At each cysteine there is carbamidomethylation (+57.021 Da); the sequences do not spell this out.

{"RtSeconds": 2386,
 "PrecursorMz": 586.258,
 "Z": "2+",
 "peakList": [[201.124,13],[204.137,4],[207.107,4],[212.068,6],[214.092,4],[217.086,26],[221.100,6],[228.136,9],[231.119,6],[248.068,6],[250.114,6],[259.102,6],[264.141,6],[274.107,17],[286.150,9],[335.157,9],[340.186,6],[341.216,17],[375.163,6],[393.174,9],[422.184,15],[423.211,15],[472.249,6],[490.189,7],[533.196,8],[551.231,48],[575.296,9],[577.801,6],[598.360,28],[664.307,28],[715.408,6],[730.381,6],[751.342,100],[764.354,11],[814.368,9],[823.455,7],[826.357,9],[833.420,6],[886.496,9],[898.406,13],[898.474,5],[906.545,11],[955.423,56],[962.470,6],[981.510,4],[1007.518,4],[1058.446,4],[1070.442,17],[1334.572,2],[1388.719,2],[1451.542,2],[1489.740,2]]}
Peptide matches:
  TDGFSIESCR: near certain
Mods: only the fixed ones
Share of listed intensity explained: 53%
Bonds covered: 7 of 9
Order not fixed by the main ion series: S8-R10
Interpreted peaks: 201.12 (int. SI), 217.09 (b2), 274.11 (b3), 422.18 (y3), 490.19 (b5-H2O), 551.23 (y4), 664.31 (y5), 751.34 (y6), 898.41 (y7), 955.42 (y8), 1070.44 (y9)

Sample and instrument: This sample is of Oncorhynchus mykiss origin. Sample details: material: posterior intestinal mucosa; treatment: Yersinia ruckeri biotype 1 (CSF007-82) bath exposure; time: 3 days post exposure; extract: FASP tryptic digest. The digesting enzyme was trypsin. Tandem mass spectra were obtained on TripleTOF 5600.